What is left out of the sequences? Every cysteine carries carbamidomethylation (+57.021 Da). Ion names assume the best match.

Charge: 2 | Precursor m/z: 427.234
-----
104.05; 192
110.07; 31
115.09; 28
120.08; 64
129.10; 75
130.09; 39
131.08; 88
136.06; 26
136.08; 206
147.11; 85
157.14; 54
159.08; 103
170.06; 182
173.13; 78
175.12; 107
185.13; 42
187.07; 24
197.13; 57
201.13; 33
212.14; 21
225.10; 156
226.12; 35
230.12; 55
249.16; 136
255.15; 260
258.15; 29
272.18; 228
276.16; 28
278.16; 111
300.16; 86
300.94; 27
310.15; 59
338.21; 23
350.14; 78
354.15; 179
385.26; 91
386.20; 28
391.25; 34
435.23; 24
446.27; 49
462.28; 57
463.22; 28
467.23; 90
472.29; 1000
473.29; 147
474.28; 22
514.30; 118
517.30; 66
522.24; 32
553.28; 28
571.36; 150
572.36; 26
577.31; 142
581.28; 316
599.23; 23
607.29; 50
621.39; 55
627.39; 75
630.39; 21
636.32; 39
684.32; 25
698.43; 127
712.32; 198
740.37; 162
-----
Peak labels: y1 +K (147.11) | y2 +M (278.16) | y3 +L (391.25) | y4 +A (462.28) | y5 +D (577.31) | y6 +Y (740.37) | b4 (463.22) | y1-H2O (129.10) | y1-NH3 (130.09) | a2 (249.16) | a4 (435.23) | imm M (104.05) | imm Y (136.08)
Likeliest peptide: IYDALMK (99%)
PTMs: none; Calculated mass: 852.4415 Da; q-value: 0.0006; Precursor neutral mass: 852.453 Da
Likely also present: SHEINMVSIPR [z=3] - y1 (175.12) | b2 (225.10) | y2 (272.18) | b3 (354.15) | y3 (385.26) | b4 (467.23) | y4 (472.29) | y5 (571.36) | b5 (581.28) | b6 (712.32)

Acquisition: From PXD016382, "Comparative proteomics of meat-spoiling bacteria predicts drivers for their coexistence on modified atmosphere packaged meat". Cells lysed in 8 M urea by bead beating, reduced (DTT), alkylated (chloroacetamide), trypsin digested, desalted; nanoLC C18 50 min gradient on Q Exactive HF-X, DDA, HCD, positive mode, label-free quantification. Recorded for this sample: material: bacterial cells; medium: meat simulation medium; time: exponential growth phase. Proteins were digested with trypsin. These are HCD spectra acquired on Q Exactive HF-X.